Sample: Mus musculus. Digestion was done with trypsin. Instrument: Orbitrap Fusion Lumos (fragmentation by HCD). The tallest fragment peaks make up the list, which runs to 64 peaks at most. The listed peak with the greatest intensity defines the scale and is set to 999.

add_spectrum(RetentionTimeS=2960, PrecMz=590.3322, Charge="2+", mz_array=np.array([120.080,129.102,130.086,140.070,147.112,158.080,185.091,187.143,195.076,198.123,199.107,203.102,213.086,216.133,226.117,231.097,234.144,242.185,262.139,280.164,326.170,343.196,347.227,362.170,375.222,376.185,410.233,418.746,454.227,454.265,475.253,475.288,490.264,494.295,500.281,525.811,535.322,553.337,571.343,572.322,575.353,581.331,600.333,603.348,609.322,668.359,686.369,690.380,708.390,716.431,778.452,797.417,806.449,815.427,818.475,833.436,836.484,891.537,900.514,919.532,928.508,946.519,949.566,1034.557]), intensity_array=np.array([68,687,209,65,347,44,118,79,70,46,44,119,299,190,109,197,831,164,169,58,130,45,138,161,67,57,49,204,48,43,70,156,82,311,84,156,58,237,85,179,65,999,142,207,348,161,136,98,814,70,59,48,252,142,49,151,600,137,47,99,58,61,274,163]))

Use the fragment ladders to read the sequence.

With m/z 590.3322 and charge 2+, the precursor has a neutral mass of 1178.650 Da.

y series, reading in from the C-terminus, initial value water plus a proton (19.018):
y1 147.112: +128.094 = K
y2 234.144: +87.032 = S
y3 347.227: +113.083 = L/I
y4 494.295: +147.068 = F
y5 609.322: +115.027 = D
y6 708.390: +99.068 = V
y7 836.484: +128.094 = K
y8 949.566: +113.082 = L/I
Taking the last y ion from MH+ leaves 230.09 = maybe E + T, or M + V; order not shown

Here is the b series, read from the N-terminus and starting from a proton (1.007):
b2 231.097: +230.090 = maybe E + T, or M + V; order not shown
b(n) 571.343: +340.246 = a gap that this step does not resolve
b(n) 686.369: +115.026 = D
b(n) 833.436: +147.067 = F
b(n) 946.519: +113.083 = L/I
The last b ion falls 215.13 short of MH+ minus water, which corresponds to maybe K + S; order not shown

What the steps support is {230.090}LKVDFLSK; they leave the rest open. I and L are not distinguished.

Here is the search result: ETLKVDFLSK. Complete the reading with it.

230.090: ET, 230.090 by calculation
Calculated mass 1178.655 Da; observed 1178.650 Da.

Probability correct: 0.99
Ion assignments: {"581.33": "precursor-H2O++", "234.14": "y2", "708.39": "y6", "129.10": "y1-H2O", "836.48": "y7", "609.32": "y5", "147.11": "y1", "494.30": "y4", "213.09": "b2-H2O", "949.57": "y8", "553.34": "b5-H2O", "130.09": "y1-NH3", "418.75": "y7++", "231.10": "b2", "216.13": "y2-H2O", "242.19": "int(LK)", "668.36": "b6-H2O", "362.17": "int(VDF)", "475.29": "y8++", "525.81": "y9++", "833.44": "b7", "815.43": "b7-H2O", "347.23": "y3", "686.37": "b6", "326.17": "b3-H2O", "203.10": "a2", "690.38": "y6-H2O", "571.34": "b5", "490.26": "int(KVDF)", "475.25": "int(VDFL)", "120.08": "imm F", "946.52": "b8", "928.51": "b8-H2O", "376.19": "int(DFL)", "410.23": "y7-NH3++", "818.48": "y7-H2O", "343.20": "int(KVD)", "454.27": "b4-H2O"}